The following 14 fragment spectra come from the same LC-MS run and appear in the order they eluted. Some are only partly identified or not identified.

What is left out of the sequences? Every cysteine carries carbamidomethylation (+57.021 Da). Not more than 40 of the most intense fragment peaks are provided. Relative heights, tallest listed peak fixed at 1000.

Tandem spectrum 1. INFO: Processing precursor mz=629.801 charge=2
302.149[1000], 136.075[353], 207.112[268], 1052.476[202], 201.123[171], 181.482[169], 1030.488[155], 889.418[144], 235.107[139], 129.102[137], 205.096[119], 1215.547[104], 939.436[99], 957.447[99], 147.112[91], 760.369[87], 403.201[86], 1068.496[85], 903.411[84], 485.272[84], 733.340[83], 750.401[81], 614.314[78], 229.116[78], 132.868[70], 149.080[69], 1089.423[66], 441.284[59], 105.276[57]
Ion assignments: 205.10 -> y1 | 302.15 -> y2 | 403.20 -> y3 | 1030.49 -> y9 | 229.12 -> b2 | 957.45 -> b9 | 939.44 -> b9-H2O | 201.12 -> a2
Rank 1: EVDEKPASTPW [likely]

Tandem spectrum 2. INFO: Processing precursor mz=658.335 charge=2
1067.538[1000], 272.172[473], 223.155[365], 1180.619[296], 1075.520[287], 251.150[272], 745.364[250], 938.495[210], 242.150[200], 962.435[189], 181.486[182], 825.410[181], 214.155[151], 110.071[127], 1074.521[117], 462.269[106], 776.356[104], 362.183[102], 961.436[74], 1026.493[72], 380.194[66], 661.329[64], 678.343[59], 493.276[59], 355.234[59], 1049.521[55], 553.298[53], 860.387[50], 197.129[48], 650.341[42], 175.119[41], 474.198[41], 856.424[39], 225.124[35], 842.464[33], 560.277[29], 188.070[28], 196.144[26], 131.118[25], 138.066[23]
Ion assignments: 175.12 -> y1 | 272.17 -> y2 | 745.36 -> y6 | 860.39 -> y7 | 961.44 -> y8 | 1074.52 -> y9 | 242.15 -> b2 | 355.23 -> b3 | 225.12 -> b2-NH3 | 553.30 -> b5-H2O | 1026.49 -> b9-H2O | 214.16 -> a2 | 474.20 -> internal-DPNF
Rank 1: QILTDPNFDPR [near certain]
Modifications: none; Monoisotopic mass: 1314.6568 Da; Bonds covered: 6 of 10; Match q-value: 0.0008; Protein's organism: Homo sapiens

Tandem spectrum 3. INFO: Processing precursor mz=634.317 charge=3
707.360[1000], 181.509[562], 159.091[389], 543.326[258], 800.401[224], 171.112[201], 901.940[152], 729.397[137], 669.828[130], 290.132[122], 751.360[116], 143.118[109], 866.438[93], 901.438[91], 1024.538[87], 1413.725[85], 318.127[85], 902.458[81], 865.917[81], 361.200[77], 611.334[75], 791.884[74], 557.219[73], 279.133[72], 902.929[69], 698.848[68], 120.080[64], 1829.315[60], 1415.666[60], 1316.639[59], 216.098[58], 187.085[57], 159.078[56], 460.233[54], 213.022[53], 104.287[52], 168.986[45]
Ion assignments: 543.33 -> y5 | 729.40 -> y6 | 1316.64 -> y11 | 1413.73 -> y12 | 707.36 -> y12^2 | 800.40 -> y13^2 | 865.92 -> y14^2 | 901.44 -> y15^2 | 171.11 -> b2 | 698.85 -> y12-NH3^2 | 791.88 -> y13-NH3^2 | 143.12 -> a2 | 216.10 -> internal-QS | 290.13 -> internal-MW-CO | 318.13 -> internal-MW | 557.22 -> internal-PEQSD | 159.09 -> immonium W | 901.94 -> y15^2+i
Rank 1: VAMWPEQSDKWPTAVR [very likely]
Modifications: none; Monoisotopic mass: 1899.9302 Da; Bonds covered: 7 of 15; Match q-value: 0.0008; Protein's organism: Homo sapiens

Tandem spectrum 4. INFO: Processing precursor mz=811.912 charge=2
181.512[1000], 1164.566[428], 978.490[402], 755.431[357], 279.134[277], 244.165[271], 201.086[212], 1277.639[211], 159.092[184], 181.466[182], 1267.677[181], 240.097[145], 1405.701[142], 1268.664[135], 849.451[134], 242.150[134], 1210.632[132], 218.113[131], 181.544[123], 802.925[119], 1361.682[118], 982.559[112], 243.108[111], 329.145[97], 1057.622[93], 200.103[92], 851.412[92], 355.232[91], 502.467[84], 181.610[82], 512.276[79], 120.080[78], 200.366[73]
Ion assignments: 218.11 -> y2 | 849.45 -> b7 | 978.49 -> b8 | 1164.57 -> b9 | 1277.64 -> b10 | 1405.70 -> b11 | 200.10 -> y2-H2O | 201.09 -> y2-NH3 | 329.15 -> y3-NH3 | 159.09 -> immonium W
Rank 1: LIHEQDLEWLQQA [very likely]
Modifications: none; Monoisotopic mass: 1621.8100 Da; Bonds covered: 5 of 12; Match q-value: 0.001; Protein's organism: Homo sapiens

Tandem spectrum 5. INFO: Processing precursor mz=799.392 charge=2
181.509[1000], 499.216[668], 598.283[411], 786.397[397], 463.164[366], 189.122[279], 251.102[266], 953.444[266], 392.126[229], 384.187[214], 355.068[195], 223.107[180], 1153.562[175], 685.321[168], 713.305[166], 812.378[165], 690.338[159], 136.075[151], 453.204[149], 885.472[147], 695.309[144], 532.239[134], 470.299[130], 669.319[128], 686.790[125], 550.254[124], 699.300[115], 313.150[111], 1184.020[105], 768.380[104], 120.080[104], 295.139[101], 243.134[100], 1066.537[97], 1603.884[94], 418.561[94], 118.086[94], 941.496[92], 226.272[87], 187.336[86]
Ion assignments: 118.09 -> y1 | 189.12 -> y2 | 786.40 -> y8 | 885.47 -> y9 | 251.10 -> b2 | 550.25 -> b5 | 713.31 -> b6 | 812.38 -> b7 | 768.38 -> y8-H2O | 532.24 -> b5-H2O | 695.31 -> b6-H2O | 223.11 -> a2 | 685.32 -> a6 | 295.14 -> internal-PSQ-H2O | 313.15 -> internal-PSQ | 384.19 -> internal-PSQA | 499.22 -> internal-PSQAD | 598.28 -> internal-PSQADV | 136.08 -> immonium Y
Rank 1: SYIEGYVPSQADVAV [very likely]
Modifications: none; Monoisotopic mass: 1596.7672 Da; Bonds covered: 6 of 14; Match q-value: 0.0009; Protein's organism: Homo sapiens

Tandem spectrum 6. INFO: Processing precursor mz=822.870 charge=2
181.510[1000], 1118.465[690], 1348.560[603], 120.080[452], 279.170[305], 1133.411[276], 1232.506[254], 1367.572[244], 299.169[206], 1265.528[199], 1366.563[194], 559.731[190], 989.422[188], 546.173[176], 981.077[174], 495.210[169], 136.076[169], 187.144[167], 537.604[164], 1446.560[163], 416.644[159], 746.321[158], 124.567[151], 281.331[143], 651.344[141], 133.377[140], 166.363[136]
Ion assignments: 279.17 -> y2 | 746.32 -> b6 | 989.42 -> b8 | 495.21 -> b8^2 | 1118.47 -> b9 | 559.73 -> b9^2 | 1265.53 -> b10 | 1366.56 -> b11 | 1348.56 -> b11-H2O | 120.08 -> immonium F | 136.08 -> immonium Y | 1367.57 -> b11+i
Rank 1: TYHALCNEEFTIF [likely]

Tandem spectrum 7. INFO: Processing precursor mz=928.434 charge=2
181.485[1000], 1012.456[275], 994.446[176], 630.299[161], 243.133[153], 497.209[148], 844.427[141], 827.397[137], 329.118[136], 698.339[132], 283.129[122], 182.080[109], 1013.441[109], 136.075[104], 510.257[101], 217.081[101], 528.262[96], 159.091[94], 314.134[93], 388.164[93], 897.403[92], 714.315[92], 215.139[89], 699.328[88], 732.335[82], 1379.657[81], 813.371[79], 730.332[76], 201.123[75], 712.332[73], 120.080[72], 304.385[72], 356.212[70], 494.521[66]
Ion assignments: 182.08 -> y1 | 283.13 -> y2 | 699.33 -> y6 | 1012.46 -> y9 | 243.13 -> b2 | 356.21 -> b3 | 630.30 -> b5 | 844.43 -> b7 | 994.45 -> y9-H2O | 827.40 -> b7-NH3 | 215.14 -> a2 | 314.13 -> internal-TPD | 388.16 -> internal-ICN | 136.08 -> immonium Y
Rank 1: LEICNLTPDTLTSDTY [very likely]
Modifications: only the fixed ones; Monoisotopic mass: 1854.8557 Da; Bonds covered: 7 of 15; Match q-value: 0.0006; Protein's organism: Homo sapiens

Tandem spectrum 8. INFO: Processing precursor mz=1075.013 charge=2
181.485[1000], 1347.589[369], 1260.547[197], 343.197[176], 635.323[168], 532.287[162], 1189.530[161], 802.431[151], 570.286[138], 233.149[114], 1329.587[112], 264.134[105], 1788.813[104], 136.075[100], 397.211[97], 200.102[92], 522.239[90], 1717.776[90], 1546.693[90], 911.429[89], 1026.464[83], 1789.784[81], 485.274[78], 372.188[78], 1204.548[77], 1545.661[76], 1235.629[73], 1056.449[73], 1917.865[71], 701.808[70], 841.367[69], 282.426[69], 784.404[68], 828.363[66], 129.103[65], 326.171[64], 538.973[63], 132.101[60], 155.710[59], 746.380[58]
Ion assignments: 132.10 -> y1 | 233.15 -> y2 | 802.43 -> y8 | 522.24 -> b4 | 635.32 -> b5 | 911.43 -> b7 | 1026.46 -> b8 | 1189.53 -> b9 | 1260.55 -> b10 | 1347.59 -> b11 | 1717.78 -> b15 | 1788.81 -> b16 | 343.20 -> y3-H2O | 485.27 -> y5-H2O | 1329.59 -> b11-H2O | 200.10 -> internal-AQ | 372.19 -> internal-TAAQ | 570.29 -> internal-PTTAAQ | 136.08 -> immonium Y
Rank 1: MKFDIFEDYASPTTAAQTL [near certain]
Modifications: none; Monoisotopic mass: 2148.0085 Da; Bonds covered: 11 of 18; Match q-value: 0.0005; Protein's organism: Homo sapiens

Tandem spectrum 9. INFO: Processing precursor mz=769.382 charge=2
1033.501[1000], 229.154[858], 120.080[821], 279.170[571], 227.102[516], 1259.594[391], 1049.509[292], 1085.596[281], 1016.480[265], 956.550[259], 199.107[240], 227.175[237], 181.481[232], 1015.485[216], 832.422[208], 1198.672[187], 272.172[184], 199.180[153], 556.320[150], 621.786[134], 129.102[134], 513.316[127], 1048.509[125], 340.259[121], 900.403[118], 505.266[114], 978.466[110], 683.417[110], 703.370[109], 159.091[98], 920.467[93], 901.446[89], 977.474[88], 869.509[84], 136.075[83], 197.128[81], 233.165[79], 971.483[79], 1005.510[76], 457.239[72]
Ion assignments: 279.17 -> y2 | 505.27 -> y4 | 197.13 -> b2 | 457.24 -> b4 | 832.42 -> b7 | 1033.50 -> b9 | 1259.59 -> b11 | 901.45 -> b8-H2O | 1015.49 -> b9-H2O | 1016.48 -> b9-NH3 | 1005.51 -> a9 | 199.11 -> internal-PE-CO | 227.10 -> internal-PE | 120.08 -> immonium F | 136.08 -> immonium Y
Rank 1: VPYPVFESNPEFL [near certain]
Modifications: none; Monoisotopic mass: 1536.7500 Da; Bonds covered: 5 of 12; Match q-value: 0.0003; Protein's organism: Homo sapiens

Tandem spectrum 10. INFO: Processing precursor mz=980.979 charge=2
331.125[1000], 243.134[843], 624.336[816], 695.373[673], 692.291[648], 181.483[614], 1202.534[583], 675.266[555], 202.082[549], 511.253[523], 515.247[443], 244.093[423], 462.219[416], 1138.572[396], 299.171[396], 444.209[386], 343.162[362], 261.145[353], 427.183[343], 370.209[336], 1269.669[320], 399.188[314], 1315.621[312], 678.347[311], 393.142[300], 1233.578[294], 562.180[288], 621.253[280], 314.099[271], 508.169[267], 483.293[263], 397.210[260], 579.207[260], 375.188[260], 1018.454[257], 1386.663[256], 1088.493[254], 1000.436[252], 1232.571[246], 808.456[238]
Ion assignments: 261.15 -> y2 | 375.19 -> y3 | 462.22 -> y4 | 1269.67 -> y12 | 343.16 -> b3 | 621.25 -> b5 | 692.29 -> b6 | 1088.49 -> b10 | 1202.53 -> b11 | 1315.62 -> b12 | 1386.66 -> b13 | 243.13 -> y2-H2O | 444.21 -> y4-H2O | 675.27 -> b6-NH3 | 1000.44 -> b9-NH3 | 299.17 -> internal-IAN | 331.13 -> internal-SNE | 370.21 -> internal-ANIA | 393.14 -> internal-DNY | 397.21 -> internal-APDI | 508.17 -> internal-DNYD | 511.25 -> internal-PDIAN | 624.34 -> internal-PDIANI
Rank 1: LDNYDAPDIANIAISNEL [near certain]
Modifications: none; Monoisotopic mass: 1959.9426 Da; Bonds covered: 10 of 17; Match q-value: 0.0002; Protein's organism: Homo sapiens

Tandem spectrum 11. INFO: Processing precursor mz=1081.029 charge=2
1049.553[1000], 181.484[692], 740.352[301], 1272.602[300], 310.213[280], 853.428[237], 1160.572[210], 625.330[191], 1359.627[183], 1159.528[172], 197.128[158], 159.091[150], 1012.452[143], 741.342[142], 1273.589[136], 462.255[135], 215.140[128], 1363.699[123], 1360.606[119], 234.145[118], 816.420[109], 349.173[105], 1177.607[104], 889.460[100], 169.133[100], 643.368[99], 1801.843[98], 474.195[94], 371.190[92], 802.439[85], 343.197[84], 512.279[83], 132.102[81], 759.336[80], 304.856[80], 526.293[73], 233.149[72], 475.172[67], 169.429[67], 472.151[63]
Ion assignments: 132.10 -> y1 | 233.15 -> y2 | 802.44 -> y8 | 889.46 -> y9 | 1012.45 -> b8 | 1159.53 -> b9 | 1272.60 -> b10 | 1359.63 -> b11 | 215.14 -> y2-H2O | 343.20 -> y3-H2O
Rank 1: MKFDVFEDFISPTTAAQTL [very likely]
Modifications: none; Monoisotopic mass: 2160.0449 Da; Bonds covered: 6 of 18; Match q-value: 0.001; Protein's organism: Homo sapiens

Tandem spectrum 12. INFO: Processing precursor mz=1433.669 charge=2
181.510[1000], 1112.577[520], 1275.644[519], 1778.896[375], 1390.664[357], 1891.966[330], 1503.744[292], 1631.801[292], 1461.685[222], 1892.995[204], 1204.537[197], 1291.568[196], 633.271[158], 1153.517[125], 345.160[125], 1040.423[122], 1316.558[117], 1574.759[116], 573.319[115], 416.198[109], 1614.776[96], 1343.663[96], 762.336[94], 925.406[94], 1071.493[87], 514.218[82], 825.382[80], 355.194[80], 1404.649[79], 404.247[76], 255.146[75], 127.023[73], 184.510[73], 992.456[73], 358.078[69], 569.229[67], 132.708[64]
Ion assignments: 404.25 -> y4 | 992.46 -> y9 | 1204.54 -> y11 | 1291.57 -> y12 | 1404.65 -> y13 | 1461.69 -> y14 | 1574.76 -> y15 | 345.16 -> b3 | 416.20 -> b4
Rank 1: MNVAMPSWFDIIGLSPDSQEDESGIK [very likely]
Modifications: none; Monoisotopic mass: 2865.3201 Da; Bonds covered: 9 of 25; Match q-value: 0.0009; Protein's organism: Homo sapiens

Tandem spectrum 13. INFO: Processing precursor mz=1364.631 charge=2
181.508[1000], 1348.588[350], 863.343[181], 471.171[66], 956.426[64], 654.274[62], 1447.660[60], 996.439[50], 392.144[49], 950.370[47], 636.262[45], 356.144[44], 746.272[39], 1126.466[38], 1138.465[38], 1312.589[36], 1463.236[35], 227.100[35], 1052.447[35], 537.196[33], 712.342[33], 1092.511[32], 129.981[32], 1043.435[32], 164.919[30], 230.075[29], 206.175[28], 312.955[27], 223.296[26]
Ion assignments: 863.34 -> y7 | 950.37 -> y8 | 1138.47 -> y10 | 1348.59 -> y12 | 1447.66 -> y13 | 392.14 -> b3 | 654.27 -> b5 | 996.44 -> b8 | 537.20 -> b4-H2O | 636.26 -> b5-H2O | 356.14 -> internal-PEE | 471.17 -> internal-PEED
Rank 1: EFDYVINDLTAVPISTSPEEDSTW [very likely]
Modifications: none; Monoisotopic mass: 2727.2439 Da; Bonds covered: 8 of 23; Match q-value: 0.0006; Protein's organism: Homo sapiens

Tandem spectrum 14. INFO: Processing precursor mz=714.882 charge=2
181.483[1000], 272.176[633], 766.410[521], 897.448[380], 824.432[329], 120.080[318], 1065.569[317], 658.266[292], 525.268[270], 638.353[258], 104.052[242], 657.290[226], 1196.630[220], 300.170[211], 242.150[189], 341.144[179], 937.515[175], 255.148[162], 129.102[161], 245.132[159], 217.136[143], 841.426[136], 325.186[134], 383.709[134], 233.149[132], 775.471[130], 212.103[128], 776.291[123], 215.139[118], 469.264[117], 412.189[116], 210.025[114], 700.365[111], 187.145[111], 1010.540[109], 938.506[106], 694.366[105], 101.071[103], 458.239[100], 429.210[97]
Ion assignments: 233.15 -> y2 | 300.17 -> b2 | 824.43 -> b8 | 937.52 -> b9 | 1065.57 -> b10 | 1196.63 -> b11 | 215.14 -> y2-H2O | 272.18 -> a2 | 341.14 -> internal-PAGD | 525.27 -> internal-PAGDAL | 101.07 -> immonium Q | 104.05 -> immonium M
Rank 1: WLPAGDALLQMIT [very likely]
Modifications: none; Monoisotopic mass: 1427.7483 Da; Bonds covered: 5 of 12; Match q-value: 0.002; Protein's organism: Homo sapiens

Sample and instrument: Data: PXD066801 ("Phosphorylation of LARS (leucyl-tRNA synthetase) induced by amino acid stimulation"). Sample origin: Homo sapiens. HEK293T cells transfected with FLAG-LARS; RIPA lysis, anti-FLAG resin pull-down, SDS-PAGE, in-gel trypsin digestion of LARS band, graphite desalting; label-free LC-MS/MS on Orbitrap Eclipse. Conditions of this sample: strain: HEK293T; material: cells; genotype: overexpression of FLAG-tagged LARS; extract: anti-FLAG affinity purification, in-gel digest of LARS band. The digest was prepared with trypsin. Tandem mass spectra were obtained on Orbitrap Eclipse.